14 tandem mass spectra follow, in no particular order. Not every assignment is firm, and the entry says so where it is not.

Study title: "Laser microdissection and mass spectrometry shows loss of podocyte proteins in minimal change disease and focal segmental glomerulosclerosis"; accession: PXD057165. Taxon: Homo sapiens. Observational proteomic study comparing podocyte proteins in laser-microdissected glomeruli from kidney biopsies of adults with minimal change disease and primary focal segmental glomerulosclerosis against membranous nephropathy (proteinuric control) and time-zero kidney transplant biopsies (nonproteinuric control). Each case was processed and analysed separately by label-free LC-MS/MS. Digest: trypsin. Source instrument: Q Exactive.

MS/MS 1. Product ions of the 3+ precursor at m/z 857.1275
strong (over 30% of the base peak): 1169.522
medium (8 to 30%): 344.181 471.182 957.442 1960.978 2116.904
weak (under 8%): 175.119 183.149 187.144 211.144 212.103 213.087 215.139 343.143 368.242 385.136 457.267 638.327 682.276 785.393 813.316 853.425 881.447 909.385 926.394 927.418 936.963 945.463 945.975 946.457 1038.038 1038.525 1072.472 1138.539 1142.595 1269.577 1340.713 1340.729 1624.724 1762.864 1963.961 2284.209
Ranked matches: {"VSVPLIAQGNSYPSETTVK[Methyl]YVFR": 0.30, "VSVPLIAQGNSYPSE[Methyl]TTVKYVFR": 0.05}
Labelled peaks for the first candidate:
y17: 1960.978
y20: 2284.209
y20^2: 1142.595
y11: 1340.729
y15^2: 881.447
y16-17^2: 936.963
y1: 175.119
y16^2: 945.463

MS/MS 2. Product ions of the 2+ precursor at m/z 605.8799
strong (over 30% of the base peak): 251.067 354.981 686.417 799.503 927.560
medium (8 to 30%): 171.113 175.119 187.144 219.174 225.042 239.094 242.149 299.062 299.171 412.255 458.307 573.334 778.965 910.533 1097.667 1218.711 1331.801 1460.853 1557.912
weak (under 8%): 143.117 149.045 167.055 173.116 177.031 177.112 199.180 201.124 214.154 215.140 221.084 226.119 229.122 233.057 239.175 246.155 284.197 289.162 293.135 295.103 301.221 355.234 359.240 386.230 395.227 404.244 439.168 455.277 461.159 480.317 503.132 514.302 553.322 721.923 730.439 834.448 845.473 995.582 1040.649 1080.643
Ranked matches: {"IGLQLLDVLAR": 0.99}
Labelled peaks:
y7: 799.503
y6: 686.417
y8: 927.560
y5: 573.334
y10: 1097.667
y4: 458.307
y8-17: 910.533
b4: 412.255
internal LQ: 242.149
b2: 171.113
internal GLQ: 299.171
y1: 175.119
y8-18^2: 455.277
y2: 246.155
a2: 143.117
y3: 359.240
internal LQL: 355.234
b3: 284.197
internal LQ-28: 214.154
b4-17: 395.227
y10-17: 1080.643
y9: 1040.649

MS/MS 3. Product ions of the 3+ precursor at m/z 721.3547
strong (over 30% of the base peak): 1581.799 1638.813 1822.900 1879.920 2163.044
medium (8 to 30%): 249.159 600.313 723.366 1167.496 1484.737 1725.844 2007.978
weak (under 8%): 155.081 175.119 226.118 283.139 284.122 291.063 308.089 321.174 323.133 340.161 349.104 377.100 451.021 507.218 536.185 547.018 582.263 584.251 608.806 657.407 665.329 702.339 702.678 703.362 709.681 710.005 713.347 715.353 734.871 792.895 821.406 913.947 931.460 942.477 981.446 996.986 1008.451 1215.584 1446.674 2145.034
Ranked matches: {"GPQGPSGPP[Oxidation]GVP[Oxidation]GSP[Oxidation]GSSRP[Oxidation]GLR": 0.10, "GPQGPSGP[Oxidation]P[Oxidation]GVP[Oxidation]GSP[Oxidation]GSSRPGLR": 0.05, "GPQGPSGP[Oxidation]P[Oxidation]GVPGSP[Oxidation]GSSRP[Oxidation]GLR": 0.05, "GPQGPSGP[Oxidation]P[Oxidation]GVP[Oxidation]GSPGSSRP[Oxidation]GLR": 0.05}
Labelled peaks for the first candidate:
y19: 1822.900
y20: 1879.920
y16: 1581.799
y17: 1638.813
y21: 2007.978
y18: 1725.844
y15: 1484.737
b2: 155.081
b4: 340.161
internal PQ: 226.118
y1: 175.119
parent-18^3: 715.353
b3: 283.139
b4-17: 323.133
y20-18^2: 931.460
b6-17: 507.218

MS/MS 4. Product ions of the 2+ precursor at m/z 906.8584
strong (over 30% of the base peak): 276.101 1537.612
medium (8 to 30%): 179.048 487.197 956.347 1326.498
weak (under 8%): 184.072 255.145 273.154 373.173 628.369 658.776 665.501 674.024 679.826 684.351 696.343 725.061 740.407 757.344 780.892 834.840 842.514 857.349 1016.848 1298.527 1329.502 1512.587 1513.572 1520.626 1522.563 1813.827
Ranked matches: {"GSGVGEC[Carbamidomethyl]GDHPC[Carbamidomethyl]LPNPC[Carbamidomethyl]": 0.90}
Labelled peaks:
y2: 276.101
b15: 1537.612
b10: 956.347
b13: 1326.498
y1: 179.048
y4: 487.197
a13: 1298.527
b3-18: 184.072
y7: 857.349
y13: 1512.587
y15^2: 834.840

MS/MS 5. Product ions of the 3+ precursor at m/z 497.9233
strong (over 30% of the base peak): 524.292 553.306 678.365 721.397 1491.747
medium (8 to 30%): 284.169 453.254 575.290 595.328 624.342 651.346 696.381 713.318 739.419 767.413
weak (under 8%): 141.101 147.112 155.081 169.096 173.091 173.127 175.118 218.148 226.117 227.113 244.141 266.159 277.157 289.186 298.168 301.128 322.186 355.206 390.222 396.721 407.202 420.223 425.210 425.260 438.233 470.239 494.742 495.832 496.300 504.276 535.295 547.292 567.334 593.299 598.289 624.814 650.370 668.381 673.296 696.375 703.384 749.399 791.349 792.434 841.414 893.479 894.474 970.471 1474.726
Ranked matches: {"SRPEQDKFSQAAK": 0.90}
Labelled peaks:
parent: 1491.747
y6: 651.346
b6: 713.318
y5: 504.276
b5: 598.289
b2-17: 227.113
y1: 147.112
b2: 244.141
b8-18: 970.471
b4: 470.239
b8^2: 494.742
y3: 289.186
y8: 894.474
b7: 841.414
y11^2: 624.814
y2: 218.148
y7^2: 390.222

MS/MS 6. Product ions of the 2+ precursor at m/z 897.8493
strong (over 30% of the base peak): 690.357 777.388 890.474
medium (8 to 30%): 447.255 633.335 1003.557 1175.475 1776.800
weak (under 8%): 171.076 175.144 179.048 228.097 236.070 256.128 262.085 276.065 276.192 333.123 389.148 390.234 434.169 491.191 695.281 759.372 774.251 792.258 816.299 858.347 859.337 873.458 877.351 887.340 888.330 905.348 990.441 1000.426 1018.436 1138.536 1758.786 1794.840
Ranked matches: {"C[Carbamidomethyl]DLC[Carbamidomethyl]APGYYGFGPTGC[Carbamidomethyl]": 0.90}
Labelled peaks:
y11: 1175.475
y5: 491.191
y4: 434.169
b3: 389.148
y7: 695.281
y2: 236.070
b2: 276.065
y1: 179.048
y8: 858.347

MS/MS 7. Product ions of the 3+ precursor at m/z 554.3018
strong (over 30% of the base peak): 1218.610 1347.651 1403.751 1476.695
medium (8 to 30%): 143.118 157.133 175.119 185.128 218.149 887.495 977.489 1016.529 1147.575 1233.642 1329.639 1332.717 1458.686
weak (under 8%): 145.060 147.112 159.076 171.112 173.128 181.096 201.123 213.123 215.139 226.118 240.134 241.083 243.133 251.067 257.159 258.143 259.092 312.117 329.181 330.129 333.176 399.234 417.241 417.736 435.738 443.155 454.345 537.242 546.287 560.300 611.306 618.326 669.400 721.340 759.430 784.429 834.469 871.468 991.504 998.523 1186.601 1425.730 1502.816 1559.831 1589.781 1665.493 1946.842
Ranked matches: {"TGVAVNK[Methyl]PAEFTVDAK": 0.85}
Labelled peaks:
y13: 1403.751
y12: 1332.717
y9: 977.489
y11: 1233.642
y2: 218.149
b2: 159.076
y14: 1502.816
b3: 258.143
y15: 1559.831
y1: 147.112
b3-18: 240.134
y3: 333.176
b4: 329.181
y2-17: 201.123
b14-18: 1425.730
y10^2: 560.300

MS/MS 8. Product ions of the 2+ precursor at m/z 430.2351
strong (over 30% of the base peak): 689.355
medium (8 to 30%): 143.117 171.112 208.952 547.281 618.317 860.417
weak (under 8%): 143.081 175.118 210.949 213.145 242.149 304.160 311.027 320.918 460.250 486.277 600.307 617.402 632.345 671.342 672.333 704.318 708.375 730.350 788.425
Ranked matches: {"AVAASK[Formyl]ER": 0.90}
Labelled peaks:
y6: 689.355
y5: 618.317
a2: 143.117
y4: 547.281
b2: 171.112
y1: 175.118
b3: 242.149
y3: 460.250
y6-18: 671.342
internal AA: 143.081
y2: 304.160
y6-17: 672.333
y5-18: 600.307
y7: 788.425

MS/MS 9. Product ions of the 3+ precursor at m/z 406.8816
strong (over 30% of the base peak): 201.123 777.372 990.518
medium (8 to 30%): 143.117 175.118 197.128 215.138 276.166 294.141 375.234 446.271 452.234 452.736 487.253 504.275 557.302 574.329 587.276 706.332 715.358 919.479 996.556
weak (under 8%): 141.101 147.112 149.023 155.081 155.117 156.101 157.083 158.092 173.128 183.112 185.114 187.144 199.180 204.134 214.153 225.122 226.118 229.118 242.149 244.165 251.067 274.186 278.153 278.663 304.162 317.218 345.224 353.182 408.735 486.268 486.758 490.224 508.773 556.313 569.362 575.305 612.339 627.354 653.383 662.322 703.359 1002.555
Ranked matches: {"DIAK[Methyl]ASDEVTR": 0.90}
Labelled peaks:
y9: 990.518
a2: 201.123
y7: 777.372
y1: 175.118
y4-17: 487.253
y2: 276.166
y3: 375.234
y4: 504.275
b7: 715.358
y8: 919.479
y6: 706.332
y9-18^2: 486.758
y4-18: 486.268
internal AK[Methyl]: 214.153
b2: 229.118
y1-17: 158.092

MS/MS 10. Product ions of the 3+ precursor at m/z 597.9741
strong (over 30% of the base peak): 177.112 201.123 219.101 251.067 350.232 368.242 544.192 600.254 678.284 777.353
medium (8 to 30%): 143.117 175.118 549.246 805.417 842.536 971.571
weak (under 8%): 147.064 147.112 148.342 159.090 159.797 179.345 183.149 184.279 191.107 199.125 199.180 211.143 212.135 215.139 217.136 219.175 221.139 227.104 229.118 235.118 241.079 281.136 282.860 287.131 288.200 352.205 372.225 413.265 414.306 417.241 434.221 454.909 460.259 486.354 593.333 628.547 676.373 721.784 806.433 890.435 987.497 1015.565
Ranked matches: {"LK[Methyl]SWFEPLVEDMQR": 0.80}
Labelled peaks:
y6: 777.353
y5: 678.284
b6: 805.417
y1: 175.118
y4: 549.246
y3: 434.221
imm. W: 159.090
b5: 676.373
b8: 1015.565
y7: 890.435
y8: 987.497

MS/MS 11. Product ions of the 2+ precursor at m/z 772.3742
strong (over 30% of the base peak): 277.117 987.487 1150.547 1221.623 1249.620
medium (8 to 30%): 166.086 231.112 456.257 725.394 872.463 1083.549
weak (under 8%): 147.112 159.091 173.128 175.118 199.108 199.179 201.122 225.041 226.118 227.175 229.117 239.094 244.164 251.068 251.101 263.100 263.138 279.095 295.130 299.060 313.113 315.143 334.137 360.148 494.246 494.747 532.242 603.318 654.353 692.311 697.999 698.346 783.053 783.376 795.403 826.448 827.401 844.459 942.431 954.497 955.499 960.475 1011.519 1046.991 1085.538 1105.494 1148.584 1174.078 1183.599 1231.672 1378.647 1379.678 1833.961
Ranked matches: {"GRELPTAFDYVEF": 0.99}
Labelled peaks:
b9: 987.487
b10: 1150.547
y2-18: 277.117
b11: 1249.620
a11: 1221.623
b7: 725.394
b8: 872.463
y1: 166.086
b4: 456.257
internal VE: 229.117
internal VE-28: 201.122
internal DY-28: 251.101
b12: 1378.647
internal PTAFD: 532.242
internal FD: 263.100
internal DY: 279.095
b9^2: 494.246
b6: 654.353
internal YV: 263.138
internal AFD: 334.137
y2: 295.130
internal PT: 199.108

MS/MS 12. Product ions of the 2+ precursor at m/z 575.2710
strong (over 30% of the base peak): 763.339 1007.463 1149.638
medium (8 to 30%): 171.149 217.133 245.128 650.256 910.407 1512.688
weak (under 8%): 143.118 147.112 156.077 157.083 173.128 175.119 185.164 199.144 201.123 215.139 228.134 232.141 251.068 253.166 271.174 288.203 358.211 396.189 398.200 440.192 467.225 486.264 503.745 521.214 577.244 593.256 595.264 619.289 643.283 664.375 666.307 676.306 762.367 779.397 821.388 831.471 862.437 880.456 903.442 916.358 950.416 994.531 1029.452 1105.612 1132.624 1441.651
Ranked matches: {"AAPFLEC[Carbamidomethyl]Q[Deamidated]GR": 0.99}
Labelled peaks:
y6: 763.339
y8: 1007.463
y7: 910.407
y5: 650.256
y1: 175.119
y4: 521.214
y2: 232.141
internal PFL: 358.211

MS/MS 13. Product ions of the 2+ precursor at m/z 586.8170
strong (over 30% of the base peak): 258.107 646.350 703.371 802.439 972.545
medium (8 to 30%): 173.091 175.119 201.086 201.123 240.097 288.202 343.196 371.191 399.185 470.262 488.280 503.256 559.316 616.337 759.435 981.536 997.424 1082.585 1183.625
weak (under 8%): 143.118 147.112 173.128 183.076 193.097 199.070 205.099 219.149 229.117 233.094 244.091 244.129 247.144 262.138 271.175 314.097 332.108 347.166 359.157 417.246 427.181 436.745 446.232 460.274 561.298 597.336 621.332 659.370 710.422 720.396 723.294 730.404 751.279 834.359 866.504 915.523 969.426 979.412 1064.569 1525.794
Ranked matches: {"[Delta:H(2)C(2)]-SSGIVSLGVGDR": 0.85}
Labelled peaks:
y8: 802.439
y7: 703.371
b3: 258.107
y10: 972.545
a4: 343.196
y5: 503.256
b4: 371.191
y6: 616.337
b3-18: 240.097
internal SL: 201.123
y1: 175.119
b2: 201.086
a2: 173.091
b5: 470.262
y9: 915.523
b2-18: 183.076
internal SL-28: 173.128
y3: 347.166
y4: 446.232

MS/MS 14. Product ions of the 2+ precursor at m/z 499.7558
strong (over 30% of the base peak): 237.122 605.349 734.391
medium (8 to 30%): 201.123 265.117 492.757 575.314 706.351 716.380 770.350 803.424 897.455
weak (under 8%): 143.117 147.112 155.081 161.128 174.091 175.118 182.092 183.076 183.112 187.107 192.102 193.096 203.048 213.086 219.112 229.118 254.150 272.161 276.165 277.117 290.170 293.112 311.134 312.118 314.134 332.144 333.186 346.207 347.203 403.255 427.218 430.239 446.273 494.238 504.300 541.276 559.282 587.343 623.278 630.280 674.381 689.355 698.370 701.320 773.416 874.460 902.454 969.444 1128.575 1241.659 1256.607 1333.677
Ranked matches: {"TYETTLEK[Methyl]": 0.75, "TYETTLE[Methyl]K": 0.15}
Labelled peaks for the first candidate:
y6: 734.391
a2: 237.122
y5: 605.349
y6-18: 716.380
b2: 265.117
y7: 897.455
y4: 504.300
y2: 290.170
y3: 403.255
y1: 161.128
internal ETT-18: 314.134
y1-18: 143.117
internal YE: 293.112
y5-18: 587.343
y2-18: 272.161
internal ETT: 332.144